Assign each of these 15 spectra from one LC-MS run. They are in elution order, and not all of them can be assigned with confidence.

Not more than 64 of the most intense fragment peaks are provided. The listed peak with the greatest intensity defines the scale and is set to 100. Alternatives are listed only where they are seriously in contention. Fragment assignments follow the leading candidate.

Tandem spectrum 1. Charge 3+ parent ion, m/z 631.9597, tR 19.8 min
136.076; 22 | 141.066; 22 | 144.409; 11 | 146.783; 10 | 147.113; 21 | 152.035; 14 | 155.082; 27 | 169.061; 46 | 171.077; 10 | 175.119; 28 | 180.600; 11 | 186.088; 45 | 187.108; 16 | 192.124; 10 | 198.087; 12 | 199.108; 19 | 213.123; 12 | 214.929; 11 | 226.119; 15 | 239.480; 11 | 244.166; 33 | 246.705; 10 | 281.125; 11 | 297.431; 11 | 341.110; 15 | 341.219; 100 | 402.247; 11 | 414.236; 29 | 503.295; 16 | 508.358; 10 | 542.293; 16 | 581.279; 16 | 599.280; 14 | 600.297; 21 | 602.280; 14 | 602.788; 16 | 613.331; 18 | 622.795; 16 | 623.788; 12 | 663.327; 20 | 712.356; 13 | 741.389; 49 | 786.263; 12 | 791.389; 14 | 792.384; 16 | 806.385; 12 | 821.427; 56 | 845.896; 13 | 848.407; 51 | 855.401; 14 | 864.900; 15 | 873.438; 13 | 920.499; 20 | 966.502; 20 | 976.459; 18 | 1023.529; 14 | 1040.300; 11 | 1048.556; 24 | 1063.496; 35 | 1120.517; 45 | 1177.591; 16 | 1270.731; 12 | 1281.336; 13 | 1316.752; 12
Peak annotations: y1 +K at 147.11, y2 +P at 244.17, y3 +P at 341.22, y7 at 821.43, y8 +V at 920.50, y10 +GA at 1048.56, y11 +E at 1177.59, b2 +GQ at 186.09, y17-H2O²⁺ at 845.90, b2-NH3 at 169.06, b4-NH3 at 341.11
Ranked matches:
1) GQGDNSGTEGAVSQQHPPK (good)
Source protein: Zinc finger, C3HC-type containing 1 (ZC3HC1, A0A671YV78) | Protein's organism: Sparus aurata | Neutral mass: 1892.857 Da | Order taken from the database: G1-Q2, G3-T8, G10-A11, S13-H16

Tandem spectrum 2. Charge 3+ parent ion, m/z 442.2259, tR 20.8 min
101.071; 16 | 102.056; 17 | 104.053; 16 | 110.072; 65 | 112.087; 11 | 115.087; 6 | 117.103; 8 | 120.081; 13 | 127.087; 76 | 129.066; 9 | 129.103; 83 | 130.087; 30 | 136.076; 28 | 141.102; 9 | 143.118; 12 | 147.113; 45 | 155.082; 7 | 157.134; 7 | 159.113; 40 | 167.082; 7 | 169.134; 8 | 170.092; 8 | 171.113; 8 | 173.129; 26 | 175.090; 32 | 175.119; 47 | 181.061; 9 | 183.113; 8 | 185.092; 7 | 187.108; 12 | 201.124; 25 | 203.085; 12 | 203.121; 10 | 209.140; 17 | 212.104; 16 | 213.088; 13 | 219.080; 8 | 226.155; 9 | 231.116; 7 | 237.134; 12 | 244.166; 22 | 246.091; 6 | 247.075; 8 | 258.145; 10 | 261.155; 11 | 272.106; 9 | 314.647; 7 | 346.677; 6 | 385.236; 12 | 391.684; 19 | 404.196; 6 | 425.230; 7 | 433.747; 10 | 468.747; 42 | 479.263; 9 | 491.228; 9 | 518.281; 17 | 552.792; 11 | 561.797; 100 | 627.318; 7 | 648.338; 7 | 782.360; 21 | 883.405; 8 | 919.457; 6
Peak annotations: y1 +R at 175.12, y8²⁺ at 425.23, y9²⁺ +S at 468.75, y10²⁺ +V at 518.28, y11²⁺ +S at 561.80, y12²⁺ +M at 627.32, b2 +AM at 203.09, y9-NH3 at 919.46, y11-H2O²⁺ at 552.79, b3-H2O at 272.11, a2 at 175.09, SGI internal at 258.15, imm. M at 104.05, imm. R-NH3 at 112.09
Ranked matches:
1) AMSVSSSSSGIRR (firm)
Source protein: Keratin 4 (LOC115583917, A0A671XAX9) | Protein's organism: Sparus aurata | Neutral mass: 1323.656 Da | Order taken from the database: S6-R12

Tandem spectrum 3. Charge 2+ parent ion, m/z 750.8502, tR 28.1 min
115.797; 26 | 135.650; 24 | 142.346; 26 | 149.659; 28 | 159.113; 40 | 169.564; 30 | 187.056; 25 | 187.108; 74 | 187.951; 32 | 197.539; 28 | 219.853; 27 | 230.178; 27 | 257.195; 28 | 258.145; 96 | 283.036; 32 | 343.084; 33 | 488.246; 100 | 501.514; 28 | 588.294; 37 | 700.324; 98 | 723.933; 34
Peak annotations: y4 at 488.25, y6 +PD at 700.32, b2 +SV at 187.11, b3 +A at 258.15, a2 at 159.11
Ranked matches:
1) SVAVDNTNPDPESR (good)
Source protein: Polynucleotide kinase 3'-phosphatase (pnkp, A0A671TJL4) | Protein's organism: Sparus aurata | Neutral mass: 1499.686 Da | Order taken from the database: S1-V2, V4-N8, P9-D10, P11-R14

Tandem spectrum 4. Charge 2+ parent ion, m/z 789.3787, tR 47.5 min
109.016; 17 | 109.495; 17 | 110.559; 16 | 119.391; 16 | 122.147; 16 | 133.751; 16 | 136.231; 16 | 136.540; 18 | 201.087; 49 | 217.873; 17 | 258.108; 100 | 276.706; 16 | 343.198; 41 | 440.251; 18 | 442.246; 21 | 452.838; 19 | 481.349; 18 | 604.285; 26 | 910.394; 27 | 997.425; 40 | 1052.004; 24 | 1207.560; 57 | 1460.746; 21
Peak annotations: y8 at 910.39, y9 +S at 997.43, y11 +PL at 1207.56, y11²⁺ at 604.29, b2 +AE at 201.09, b3 +G at 258.11
Ranked matches:
1) AEGLPLSTTSNEAC(+57.02)K (good)
Source protein: Tetratricopeptide repeat protein 38 (TTC38, A0A671YTU2) | Protein's organism: Sparus aurata | Neutral mass: 1576.743 Da | Order taken from the database: A1-E2, P5-L6, T8-K15

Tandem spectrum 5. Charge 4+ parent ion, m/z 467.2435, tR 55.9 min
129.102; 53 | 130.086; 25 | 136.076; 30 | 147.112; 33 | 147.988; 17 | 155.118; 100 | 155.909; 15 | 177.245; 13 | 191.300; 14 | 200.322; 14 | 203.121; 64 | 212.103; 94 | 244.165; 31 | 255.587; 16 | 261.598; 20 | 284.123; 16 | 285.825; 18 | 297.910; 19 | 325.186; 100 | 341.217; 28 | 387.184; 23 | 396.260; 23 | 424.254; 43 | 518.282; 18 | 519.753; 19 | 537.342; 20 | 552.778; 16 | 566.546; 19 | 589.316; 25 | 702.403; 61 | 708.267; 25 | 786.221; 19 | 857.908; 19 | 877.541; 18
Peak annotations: y1 +K at 147.11, y9²⁺ at 519.75, b2 +PN at 212.10, b3 +I at 325.19, b4 +V at 424.25, b5 +L at 537.34, y1-H2O at 129.10, y1-NH3 at 130.09, a4 at 396.26
Ranked matches:
1) PNIVLFSGSSHHDLSQK (good)
Source protein: ribose-phosphate diphosphokinase (LOC115577330, A0A671XCG2) | Protein's organism: Sparus aurata | Neutral mass: 1864.945 Da | Order taken from the database: P1-N2, F6-G8, S9-Q16

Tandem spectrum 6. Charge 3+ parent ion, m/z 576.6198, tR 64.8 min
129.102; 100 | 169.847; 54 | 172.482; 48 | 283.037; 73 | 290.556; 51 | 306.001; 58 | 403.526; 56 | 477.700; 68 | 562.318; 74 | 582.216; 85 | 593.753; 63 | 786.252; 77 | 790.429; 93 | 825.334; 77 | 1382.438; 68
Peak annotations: y5 at 562.32, y7 +DL at 790.43, b5 at 582.22, b8 +VSG at 825.33, y1-H2O at 129.10
Ranked matches:
1) AHDEEVSGLDLSSQIK (good)
Source protein: Periodic tryptophan protein 1 homolog (PWP1, A0A671UJ54) | Protein's organism: Sparus aurata | Neutral mass: 1726.838 Da | Order taken from the database: A1-E5, V6-G8, D10-L11, S12-K16

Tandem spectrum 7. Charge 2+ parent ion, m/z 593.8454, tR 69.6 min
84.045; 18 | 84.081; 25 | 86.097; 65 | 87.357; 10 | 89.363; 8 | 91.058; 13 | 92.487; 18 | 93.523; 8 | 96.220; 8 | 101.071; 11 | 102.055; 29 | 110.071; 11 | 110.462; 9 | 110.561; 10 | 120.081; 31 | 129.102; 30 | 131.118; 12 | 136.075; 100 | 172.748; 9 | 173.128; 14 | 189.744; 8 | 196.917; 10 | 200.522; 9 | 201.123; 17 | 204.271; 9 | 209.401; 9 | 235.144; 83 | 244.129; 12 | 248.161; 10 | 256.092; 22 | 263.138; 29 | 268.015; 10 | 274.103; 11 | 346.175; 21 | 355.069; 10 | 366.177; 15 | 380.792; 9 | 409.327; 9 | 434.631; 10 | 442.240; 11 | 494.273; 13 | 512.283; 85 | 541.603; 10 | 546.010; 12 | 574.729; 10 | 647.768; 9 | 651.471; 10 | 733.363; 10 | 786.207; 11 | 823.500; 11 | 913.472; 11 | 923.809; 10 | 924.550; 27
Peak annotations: y5 at 512.28, y8 +VVL at 823.50, y9 +T at 924.55, b2 +YV at 263.14, y1-H2O at 129.10, y2-NH3 at 244.13, b3-H2O at 346.18, a2 at 235.14, VT-CO internal at 173.13, VT internal at 201.12, PGPN internal at 366.18, imm. K-NH3 at 84.08, imm. L/I at 86.10, imm. Y at 136.08
Ranked matches:
1) YVTVVLPGPNK (good)
Source protein: F-lectin (A0A190KRF1) | Protein's organism: Sparus aurata | Neutral mass: 1185.676 Da | Order taken from the database: Y1-V2, V4-L6, P7-K11

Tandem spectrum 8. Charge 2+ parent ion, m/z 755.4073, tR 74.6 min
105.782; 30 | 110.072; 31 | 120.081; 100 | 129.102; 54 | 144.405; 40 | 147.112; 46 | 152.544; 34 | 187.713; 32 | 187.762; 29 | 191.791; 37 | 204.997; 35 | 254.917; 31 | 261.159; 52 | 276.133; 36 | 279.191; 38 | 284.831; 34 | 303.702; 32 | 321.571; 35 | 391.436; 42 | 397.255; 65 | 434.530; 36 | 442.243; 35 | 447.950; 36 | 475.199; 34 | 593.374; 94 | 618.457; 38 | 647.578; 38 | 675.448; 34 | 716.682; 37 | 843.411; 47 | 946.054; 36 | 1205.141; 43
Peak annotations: y1 +K at 147.11, y3 +HI at 397.26, y5 +PV at 593.37, b2 +LF at 261.16, y1-H2O at 129.10, imm. H at 110.07, imm. F at 120.08
Ranked matches:
1) LFQEDNGLPVHIK (good)
Neutral mass: 1508.800 Da | Order taken from the database: L1-F2, Q3-L8, P9-V10, H11-I12

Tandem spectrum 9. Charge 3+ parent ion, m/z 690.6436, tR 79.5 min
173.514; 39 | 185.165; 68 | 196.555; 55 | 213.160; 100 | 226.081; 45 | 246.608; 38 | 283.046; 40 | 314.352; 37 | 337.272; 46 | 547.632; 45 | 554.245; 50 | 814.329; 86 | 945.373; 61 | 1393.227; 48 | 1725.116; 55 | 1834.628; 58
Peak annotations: y4 at 554.25, y6 +ME at 814.33, y7 +M at 945.37, b2 +VL at 213.16, a2 at 185.17
Ranked matches:
1) VLAVNQENEQMMEDYEK (good)
Source protein: Actinin alpha 4 (ACTN4, A0A671W9K9) | Protein's organism: Sparus aurata | Neutral mass: 2068.909 Da | Order taken from the database: V1-L2, A3-Q10, M12-E13, D14-K17

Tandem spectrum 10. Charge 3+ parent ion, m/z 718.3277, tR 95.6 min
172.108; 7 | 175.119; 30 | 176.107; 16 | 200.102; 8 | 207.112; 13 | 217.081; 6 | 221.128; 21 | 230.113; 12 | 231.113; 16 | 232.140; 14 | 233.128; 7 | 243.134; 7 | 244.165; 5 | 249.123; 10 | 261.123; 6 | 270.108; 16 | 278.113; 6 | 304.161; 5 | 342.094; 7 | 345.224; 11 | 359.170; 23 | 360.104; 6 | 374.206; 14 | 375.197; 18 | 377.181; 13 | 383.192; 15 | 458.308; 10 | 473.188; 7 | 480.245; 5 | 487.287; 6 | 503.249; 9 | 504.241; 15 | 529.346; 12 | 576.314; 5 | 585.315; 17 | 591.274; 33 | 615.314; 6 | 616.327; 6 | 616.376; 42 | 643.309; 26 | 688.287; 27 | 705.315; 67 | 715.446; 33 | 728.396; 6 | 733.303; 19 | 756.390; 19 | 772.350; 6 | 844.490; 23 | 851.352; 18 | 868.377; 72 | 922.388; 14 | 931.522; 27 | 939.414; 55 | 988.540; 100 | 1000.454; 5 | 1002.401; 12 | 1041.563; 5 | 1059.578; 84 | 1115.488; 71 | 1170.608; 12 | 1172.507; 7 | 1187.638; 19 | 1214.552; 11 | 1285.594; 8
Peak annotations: y1 +R at 175.12, y2 +E at 304.16, y3 +A at 375.20, y4 +E at 504.24, y5 +S at 591.27, y6 +N at 705.32, y7 +Y at 868.38, y8 +A at 939.41, b4 at 383.19, b5 +P at 480.25, b6 +Y at 643.31, b7 +L at 756.39, b9 +ED at 1000.45, b10 +D at 1115.49, b11 +V at 1214.55, b12 +A at 1285.59, y6-NH3 at 688.29, y7-NH3 at 851.35, y8-NH3 at 922.39, a6 at 615.31, a7 at 728.40, SE internal at 217.08, PY-CO internal at 233.13, LE internal at 243.13, PY internal at 261.12, PGD internal at 270.11, YN internal at 278.11, EDD-H2O internal at 342.09, EDD internal at 360.10, PYL internal at 374.21, LEDD internal at 473.19, PYLE internal at 503.25, PYLEDD internal at 733.30
Ranked matches:
1) LPGDPYLEDDVAYNSEAER (firm)
Source protein: Metalloendopeptidase (LOC115586110, A0A671XG76) | Protein's organism: Sparus aurata | Neutral mass: 2151.961 Da | Order taken from the database: L1-D4, E8-D9

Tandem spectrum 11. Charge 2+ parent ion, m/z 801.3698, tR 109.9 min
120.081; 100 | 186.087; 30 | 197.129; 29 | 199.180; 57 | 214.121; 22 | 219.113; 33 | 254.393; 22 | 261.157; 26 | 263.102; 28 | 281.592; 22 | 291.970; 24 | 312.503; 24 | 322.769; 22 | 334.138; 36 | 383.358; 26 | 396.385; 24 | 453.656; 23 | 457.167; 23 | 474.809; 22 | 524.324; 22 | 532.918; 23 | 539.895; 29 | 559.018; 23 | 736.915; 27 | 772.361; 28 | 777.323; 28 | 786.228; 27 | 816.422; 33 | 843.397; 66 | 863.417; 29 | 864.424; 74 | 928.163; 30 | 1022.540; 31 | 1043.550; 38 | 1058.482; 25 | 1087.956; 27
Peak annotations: y2 +NK at 261.16, y7 at 864.42, b2 +AF at 219.11, b3 +D at 334.14, imm. F at 120.08
Ranked matches:
1) AFDSGM(+15.99)LPMEFVNK (good)
Source protein: ATP-citrate synthase (ACLY, A0A671Y249) | Protein's organism: Sparus aurata | Neutral mass: 1600.725 Da | Order taken from the database: A1-F2, S4-L7, P8-V12, N13-K14

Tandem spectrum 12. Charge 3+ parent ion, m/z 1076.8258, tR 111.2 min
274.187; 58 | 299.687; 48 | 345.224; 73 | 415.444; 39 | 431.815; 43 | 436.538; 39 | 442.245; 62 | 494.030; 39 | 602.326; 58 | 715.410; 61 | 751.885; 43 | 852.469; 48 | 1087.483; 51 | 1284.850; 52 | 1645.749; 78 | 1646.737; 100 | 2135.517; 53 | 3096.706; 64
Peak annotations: y3 +GLR at 345.22, y5 +QE at 602.33, y6 +L at 715.41, y7 +H at 852.47, y13 at 1645.75
Ranked matches:
1) AGLGEGGTGGYVASGYSVYEEENEHLQEGLR (tentative)
Neutral mass: 3227.456 Da

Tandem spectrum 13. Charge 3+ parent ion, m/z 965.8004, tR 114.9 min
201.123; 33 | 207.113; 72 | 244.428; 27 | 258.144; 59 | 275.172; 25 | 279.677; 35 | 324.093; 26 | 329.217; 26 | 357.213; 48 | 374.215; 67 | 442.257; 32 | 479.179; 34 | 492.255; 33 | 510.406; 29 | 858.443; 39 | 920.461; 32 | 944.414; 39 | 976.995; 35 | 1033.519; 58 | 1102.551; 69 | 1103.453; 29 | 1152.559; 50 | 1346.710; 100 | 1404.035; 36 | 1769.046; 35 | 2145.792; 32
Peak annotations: y4 at 492.26, y6²⁺ +VR at 374.22, y17²⁺ at 1033.52, y19²⁺ +TH at 1152.56, b4 at 479.18, b8 at 944.41, a2 at 207.11
Ranked matches:
1) SFEDITHNIETQEYQVVDVRPYGR (good)
Source protein: Sulfurtransferase (LOC115576048, A0A671WIK7) | Protein's organism: Sparus aurata | Neutral mass: 2894.379 Da | Order taken from the database: S1-D4, T6-H7, I9-D18, V19-R20, P21-R24

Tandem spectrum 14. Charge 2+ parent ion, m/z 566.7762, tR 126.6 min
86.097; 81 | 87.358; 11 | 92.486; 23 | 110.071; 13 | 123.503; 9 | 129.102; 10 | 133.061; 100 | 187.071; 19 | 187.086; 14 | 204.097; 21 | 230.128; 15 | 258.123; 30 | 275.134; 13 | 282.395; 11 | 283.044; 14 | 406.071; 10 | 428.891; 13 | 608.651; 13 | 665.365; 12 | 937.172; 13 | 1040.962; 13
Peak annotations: y1 +N at 133.06, y2 +A at 204.10, y3 +A at 275.13, b2 +AW at 258.12, y2-NH3 at 187.07, a2 at 230.13, imm. L/I at 86.10
Ranked matches:
1) AWMDQIIAAN (good)
Neutral mass: 1131.538 Da | Order taken from the database: A1-W2, M3-I7

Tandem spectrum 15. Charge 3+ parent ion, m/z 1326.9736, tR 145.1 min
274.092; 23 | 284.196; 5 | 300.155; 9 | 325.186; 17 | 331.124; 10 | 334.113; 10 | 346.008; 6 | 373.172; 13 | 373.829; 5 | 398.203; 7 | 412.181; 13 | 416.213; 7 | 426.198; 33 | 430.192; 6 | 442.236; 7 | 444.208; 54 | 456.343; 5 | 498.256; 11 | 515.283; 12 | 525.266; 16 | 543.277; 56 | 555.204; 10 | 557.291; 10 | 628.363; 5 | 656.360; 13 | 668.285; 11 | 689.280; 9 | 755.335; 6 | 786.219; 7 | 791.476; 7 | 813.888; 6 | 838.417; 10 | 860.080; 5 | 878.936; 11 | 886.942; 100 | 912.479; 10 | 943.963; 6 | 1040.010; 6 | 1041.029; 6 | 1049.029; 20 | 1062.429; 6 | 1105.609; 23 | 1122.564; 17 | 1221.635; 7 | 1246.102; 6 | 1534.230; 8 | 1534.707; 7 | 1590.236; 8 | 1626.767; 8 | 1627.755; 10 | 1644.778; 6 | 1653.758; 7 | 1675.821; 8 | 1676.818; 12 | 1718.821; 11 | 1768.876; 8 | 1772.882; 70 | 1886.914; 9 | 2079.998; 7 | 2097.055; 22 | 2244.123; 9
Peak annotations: y6 at 791.48, y9 +ANE at 1105.61, y14 at 1675.82, y14²⁺ at 838.42, y15 +P at 1772.88, y15²⁺ at 886.94, y16 +N at 1886.91, y16²⁺ at 943.96, y18 +PL at 2097.06, y18²⁺ at 1049.03, y19 +F at 2244.12, y19²⁺ at 1122.56, y26²⁺ at 1534.23, y29²⁺ +IQQ at 1718.82, b4 at 373.17, b5 +A at 444.21, b6 +V at 543.28, b7 +I at 656.36, b9 +QQ at 912.48, y28-NH3²⁺ at 1653.76, b5-H2O at 426.20, b6-H2O at 525.27, a5 at 416.21, a6 at 515.28, a7 at 628.36, LAV internal at 284.20, DLA internal at 300.16, PLN internal at 325.19, PPTEQD internal at 668.29, y14 13C at 1676.82
Ranked matches:
1) SGDLAVIQQGEEYVMDFPLNPPTEQDANEFRDIIK (good)
Source protein: Phenazine biosynthesis like protein domain containing (PBLD, A0A671YQH4) | Protein's organism: Sparus aurata | Neutral mass: 3977.899 Da | Order taken from the database: S1-L4, G10-D16, P18-L19, P22-D26, A27-E29, F30-K35

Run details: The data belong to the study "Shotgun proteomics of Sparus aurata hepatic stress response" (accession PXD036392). In terms of species, the sample is from Sparus aurata. Label-free shotgun proteomics of gilthead seabream liver to characterise the hepatic stress response. Three separate trials (overcrowding, repeated net handling with air exposure, and hypoxia) each compared a control group with a challenged group in triplicate tanks, with two fish sampled per tank. The sample: material: liver; trial: overcrowding; time: 54 days. Protease used: trypsin. MS used: Q Exactive.